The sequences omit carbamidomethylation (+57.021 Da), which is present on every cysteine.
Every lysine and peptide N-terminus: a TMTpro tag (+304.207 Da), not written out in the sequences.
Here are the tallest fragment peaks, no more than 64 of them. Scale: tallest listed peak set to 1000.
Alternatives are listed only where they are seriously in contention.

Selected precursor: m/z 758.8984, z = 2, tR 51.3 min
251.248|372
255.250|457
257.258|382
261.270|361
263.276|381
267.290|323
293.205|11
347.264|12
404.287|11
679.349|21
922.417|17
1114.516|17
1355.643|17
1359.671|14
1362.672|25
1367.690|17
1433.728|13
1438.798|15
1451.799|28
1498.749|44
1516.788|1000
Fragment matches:
* 404.287 = b1
* 679.349 = b3
* 922.417 = b5
* 1516.788 = prec
Suggested sequence: VCDENGSK
Estimated confidence: very weak
Measured neutral mass: 1515.782 Da

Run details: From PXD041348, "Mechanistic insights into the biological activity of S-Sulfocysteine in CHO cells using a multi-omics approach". Organism(s): Cricetulus griseus. Conditions of this sample: run type: fraction series; strain: CHO-K1 GS; material: cells; extract: tryptic peptides, high pH reversed-phase fraction; fraction: fraction 2. Protease for the digest: trypsin. Acquired on timsTOF Pro.